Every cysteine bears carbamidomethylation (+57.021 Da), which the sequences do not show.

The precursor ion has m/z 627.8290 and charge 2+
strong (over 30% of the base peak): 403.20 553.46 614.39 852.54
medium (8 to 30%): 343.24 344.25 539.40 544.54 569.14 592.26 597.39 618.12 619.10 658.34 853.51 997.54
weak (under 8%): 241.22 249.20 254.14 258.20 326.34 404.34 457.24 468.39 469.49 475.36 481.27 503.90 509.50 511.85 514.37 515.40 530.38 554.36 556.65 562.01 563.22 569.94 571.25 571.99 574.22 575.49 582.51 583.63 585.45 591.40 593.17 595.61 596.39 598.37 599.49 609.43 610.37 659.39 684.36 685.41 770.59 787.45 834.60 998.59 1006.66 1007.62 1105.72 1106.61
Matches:
1. TRPIESPAPGVM 99%
Mods: none
Calculated mass: 1253.6438 Da
Share of listed intensity explained: 62%
Bond coverage: 6 of 11
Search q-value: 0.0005
From protein: ATP synthase subunit alpha (atpA, P37808)
Species: Bacillus subtilis
Order not shown by the fragments: T1-R2, P3-E5, P7-A8, P9-G10
Ion assignments: 403.20 (y4) | 571.25 (y6) | 658.34 (y7) | 997.54 (y10) | 258.20 (b2) | 597.39 (b5) | 684.36 (b6) | 852.54 (b8) | 1006.66 (b10) | 1105.72 (b11) | 553.46 (b11^2) | 457.24 (y5-NH3) | 544.54 (b11-H2O^2) | 404.34 (y4 M+1) | 659.39 (y7 M+1) | 685.41 (b6 M+1) | 853.51 (b8 M+1) | 998.59 (y10 M+1) | 1007.62 (b10 M+1) | 1106.61 (b11 M+1)

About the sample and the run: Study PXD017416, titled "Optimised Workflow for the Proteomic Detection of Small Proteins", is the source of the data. The material is from Bacillus subtilis subsp. subtilis str. 168. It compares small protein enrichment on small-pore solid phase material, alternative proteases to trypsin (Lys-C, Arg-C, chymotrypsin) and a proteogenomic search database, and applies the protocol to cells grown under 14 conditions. Sample conditions: strain: 168 trp+; material: cells (intracellular proteins); extract: Lys-C digest; method: LTQ Orbitrap Elite, CID. The enzyme used for digestion was trypsin. Fragmentation = CID. Fragment masses are of low resolution, good to about 0.5 m/z.